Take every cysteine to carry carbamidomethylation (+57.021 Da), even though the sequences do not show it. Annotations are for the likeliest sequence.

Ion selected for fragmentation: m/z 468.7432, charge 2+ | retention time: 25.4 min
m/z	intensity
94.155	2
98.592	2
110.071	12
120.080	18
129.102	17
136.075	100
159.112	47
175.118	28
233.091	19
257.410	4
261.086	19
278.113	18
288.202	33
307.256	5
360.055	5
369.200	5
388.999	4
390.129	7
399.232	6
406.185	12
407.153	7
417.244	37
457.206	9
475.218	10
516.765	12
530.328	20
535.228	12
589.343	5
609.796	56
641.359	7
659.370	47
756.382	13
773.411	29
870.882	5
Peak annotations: 136.075 = Y immonium, 175.118 = y1, 261.086 = b2-17, 278.113 = b2, 288.202 = y2, 390.129 = b3-17, 399.232 = y3-18, 407.153 = b3, 417.244 = y3, 530.328 = y4, 641.359 = y5-18, 659.370 = y5, 756.382 = y6-17, 773.411 = y6
Call: YNEIEIR
Conf.: 0.99
Modified residues: none | Calculated mass: 935.4712 Da | Precursor error: +0.6 ppm | Protein: Conserved exported protein (MSMEI_5632, I7G8U1) | Location: 72-78 | Neutral mass: 935.472 Da | Residues whose order the peaks leave open: none

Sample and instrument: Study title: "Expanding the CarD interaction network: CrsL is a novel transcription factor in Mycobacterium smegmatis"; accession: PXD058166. Sample organism: Mycolicibacterium smegmatis. Experimental condition: material: cells; genotype: ApeB-FLAG; treatment: anhydrotetracycline induction; dose: 10 ng/mL anhydrotetracycline; time: stationary phase (24 h); medium: Middlebrook 7H9 with 0.2% glycerol and 0.05% Tween 80; extract: anti-FLAG immunoprecipitation eluate. The digestion used trypsin. Mass spectrometer Orbitrap Fusion Lumos, fragmentation HCD.